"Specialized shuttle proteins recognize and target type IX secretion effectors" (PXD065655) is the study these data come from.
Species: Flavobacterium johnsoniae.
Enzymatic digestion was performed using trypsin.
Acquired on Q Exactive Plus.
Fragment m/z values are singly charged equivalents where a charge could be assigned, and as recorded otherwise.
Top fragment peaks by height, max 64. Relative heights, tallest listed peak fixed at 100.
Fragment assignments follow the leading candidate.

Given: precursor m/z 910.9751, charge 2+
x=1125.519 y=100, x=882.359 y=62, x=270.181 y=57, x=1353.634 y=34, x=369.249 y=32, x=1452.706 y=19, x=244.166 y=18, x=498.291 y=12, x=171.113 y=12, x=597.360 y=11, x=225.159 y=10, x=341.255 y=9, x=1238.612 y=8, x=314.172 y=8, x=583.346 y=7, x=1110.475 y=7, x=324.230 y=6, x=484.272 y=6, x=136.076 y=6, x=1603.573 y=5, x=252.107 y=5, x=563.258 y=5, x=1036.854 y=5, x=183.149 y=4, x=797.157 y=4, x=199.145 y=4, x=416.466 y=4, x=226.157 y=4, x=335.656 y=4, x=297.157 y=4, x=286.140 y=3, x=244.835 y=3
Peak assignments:
  244.17 y2
  1125.52 y10
  563.26 y10 2+
  1238.61 y11
  1353.63 y12
  1452.71 y13
  171.11 b2
  270.18 b3
  369.25 b4
  583.35 b6
  226.16 y2-H2O
  341.26 a4
  199.15 int VV
  314.17 int VVD
  136.08 immonium Y
Suggested sequence: GLVVVDLPFGSYQSDPK (90%)
Molecular formula: C84H129N19O26
Theoretical neutral mass: 1819.9356 Da
Mass error: +0.0 ppm
Explained intensity: 68%
Taxon: Flavobacterium johnsoniae
Observed mass: 1819.936 Da
Residues the ladder does not order: G1-L2, P8-D15, P16-K17